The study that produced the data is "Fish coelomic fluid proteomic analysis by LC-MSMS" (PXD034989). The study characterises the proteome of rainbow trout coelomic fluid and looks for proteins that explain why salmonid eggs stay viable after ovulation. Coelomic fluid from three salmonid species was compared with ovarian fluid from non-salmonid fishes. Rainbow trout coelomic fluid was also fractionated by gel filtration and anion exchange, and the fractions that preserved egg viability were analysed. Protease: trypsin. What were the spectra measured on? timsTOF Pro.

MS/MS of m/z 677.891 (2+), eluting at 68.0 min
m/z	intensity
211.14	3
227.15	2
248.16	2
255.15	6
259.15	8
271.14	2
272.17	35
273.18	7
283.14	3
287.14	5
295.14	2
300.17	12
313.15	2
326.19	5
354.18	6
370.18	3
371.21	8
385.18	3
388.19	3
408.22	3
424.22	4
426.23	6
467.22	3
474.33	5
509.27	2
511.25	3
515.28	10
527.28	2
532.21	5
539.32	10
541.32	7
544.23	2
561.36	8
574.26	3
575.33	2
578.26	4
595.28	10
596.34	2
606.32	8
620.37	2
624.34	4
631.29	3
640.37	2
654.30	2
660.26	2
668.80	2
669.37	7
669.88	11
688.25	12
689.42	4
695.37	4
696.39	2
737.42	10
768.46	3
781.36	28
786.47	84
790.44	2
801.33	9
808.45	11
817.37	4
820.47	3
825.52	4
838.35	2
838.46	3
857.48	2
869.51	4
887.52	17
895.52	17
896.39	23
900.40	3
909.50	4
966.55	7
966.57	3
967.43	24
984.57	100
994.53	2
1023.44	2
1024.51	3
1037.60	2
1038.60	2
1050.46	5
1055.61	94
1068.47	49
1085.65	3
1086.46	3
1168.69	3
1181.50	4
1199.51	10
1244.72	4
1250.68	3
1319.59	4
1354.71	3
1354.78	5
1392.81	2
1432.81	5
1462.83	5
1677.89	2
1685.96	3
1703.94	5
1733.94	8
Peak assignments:
248.16,y2 +TK
474.33,y4 +LI
561.36,y5 +S
689.42,y6 +Q
786.47,y7 +P
887.52,y8 +T
984.57,y9 +P
1055.61,y10 +A
1168.69,y11 +I
300.17,b2 +WI
371.21,b3 +A
994.53,b9
768.46,y7-H2O
869.51,y8-H2O
966.57,y9-H2O
1037.60,y10-H2O
272.17,a2
669.37,prec-NH3++
295.14,int PQS-H2O
313.15,int PQS
424.22,int PTPQ
426.23,int PQSL
511.25,int PTPQS
539.32,int PQSLI
624.34,int PTPQSL
640.37,int PQSLIT
669.88,prec-NH3++ M+1
1038.60,y10-H2O M+1
Rank 1: WIAPTPQSLITK
Posterior probability: 99%
Not ruled out: nothing close
Mods: none; Chemical formula: C64H103N15O17; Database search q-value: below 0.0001; Neutral mass: 1353.767 Da; Order taken from the database: T11-K12